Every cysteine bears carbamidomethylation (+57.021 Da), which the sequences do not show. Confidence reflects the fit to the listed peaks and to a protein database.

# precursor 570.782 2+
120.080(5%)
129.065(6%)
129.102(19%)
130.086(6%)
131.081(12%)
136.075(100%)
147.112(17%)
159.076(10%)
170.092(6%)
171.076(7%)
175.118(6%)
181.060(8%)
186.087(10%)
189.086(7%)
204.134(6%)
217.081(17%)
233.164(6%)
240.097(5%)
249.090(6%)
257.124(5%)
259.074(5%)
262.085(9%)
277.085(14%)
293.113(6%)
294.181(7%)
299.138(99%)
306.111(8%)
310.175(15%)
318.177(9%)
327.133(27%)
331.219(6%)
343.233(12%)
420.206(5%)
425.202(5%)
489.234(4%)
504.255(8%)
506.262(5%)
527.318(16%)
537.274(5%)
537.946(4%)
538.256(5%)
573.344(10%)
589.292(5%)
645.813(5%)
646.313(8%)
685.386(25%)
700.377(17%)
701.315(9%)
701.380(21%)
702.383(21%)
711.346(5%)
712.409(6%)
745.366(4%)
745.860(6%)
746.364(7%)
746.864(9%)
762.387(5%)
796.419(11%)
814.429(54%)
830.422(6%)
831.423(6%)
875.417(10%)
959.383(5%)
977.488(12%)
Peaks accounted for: 129.102 is y1-H2O | 130.086 is y1-NH3 | 131.081 is internal-GT-CO | 136.075 is Y immonium | 147.112 is y1 | 159.076 is internal-GT | 293.113 is internal-YQ[Deamidated] | 299.138 is a2 | 327.133 is b2 | 343.233 is y3 | 527.318 is y5 | 685.386 is y7 | 796.419 is y8-H2O | 814.429 is y8 | 977.488 is y9
Best candidate: YYQ[Deamidated]GTPSPVK - near certain, 99%
Theoretical neutral mass: 1139.5499 Da | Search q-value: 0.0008 | Protein match: Isocitrate dehydrogenase [NADP] (icd, P08200) | Organism: Escherichia coli | Measured neutral mass: 1139.549 Da | Stretches of unproven order: G4-T5, P6-S7, P8-V9

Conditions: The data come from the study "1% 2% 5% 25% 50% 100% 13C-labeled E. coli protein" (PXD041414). Sample species: Escherichia coli. The digestion used trypsin. The spectra come from Orbitrap Fusion, and fragmentation was by HCD.